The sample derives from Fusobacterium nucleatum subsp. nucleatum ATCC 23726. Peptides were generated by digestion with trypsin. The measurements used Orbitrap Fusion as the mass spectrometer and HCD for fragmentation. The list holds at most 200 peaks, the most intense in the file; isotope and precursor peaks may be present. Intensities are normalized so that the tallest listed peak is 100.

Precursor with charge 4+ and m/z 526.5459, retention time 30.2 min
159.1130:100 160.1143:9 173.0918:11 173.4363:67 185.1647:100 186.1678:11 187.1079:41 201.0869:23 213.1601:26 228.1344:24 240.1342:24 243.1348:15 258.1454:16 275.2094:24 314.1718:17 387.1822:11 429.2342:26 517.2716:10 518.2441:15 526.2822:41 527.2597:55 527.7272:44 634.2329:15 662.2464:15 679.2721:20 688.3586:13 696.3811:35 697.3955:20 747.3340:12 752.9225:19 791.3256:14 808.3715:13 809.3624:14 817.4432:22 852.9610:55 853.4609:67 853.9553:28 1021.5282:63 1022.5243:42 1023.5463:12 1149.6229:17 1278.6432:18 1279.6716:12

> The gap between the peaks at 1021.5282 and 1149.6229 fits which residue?
It works out to 128.0947, which fits lysine (K) (residue mass 128.0950).

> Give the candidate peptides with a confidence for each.
VISVAEILEKPDEEYIKK
Confidence: confident

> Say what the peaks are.
* 185.1647 = a2+
* 186.1678 = a2+ isotope
* 213.1601 = b2+
* 240.1342 = SVA-H2O internal
* 258.1454 = SVA internal
* 275.2094 = y2+
* 314.1718 = AEI internal
* 696.3811 = y11++
* 752.9225 = y12++
* 817.4432 = y13++
* 852.9610 = y14++
* 853.4609 = y14++ isotope
* 853.9553 = y14++ 2nd isotope
* 1021.5282 = y8+
* 1022.5243 = y8+ isotope
* 1149.6229 = y9+

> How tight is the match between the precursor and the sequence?
Since the calculated m/z is 526.5450, the error works out to +1.6 ppm.

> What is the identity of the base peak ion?
The peak at m/z 185.1647 comes from a2+, that is, the first 2 residues (VI), charge 1+, minus CO.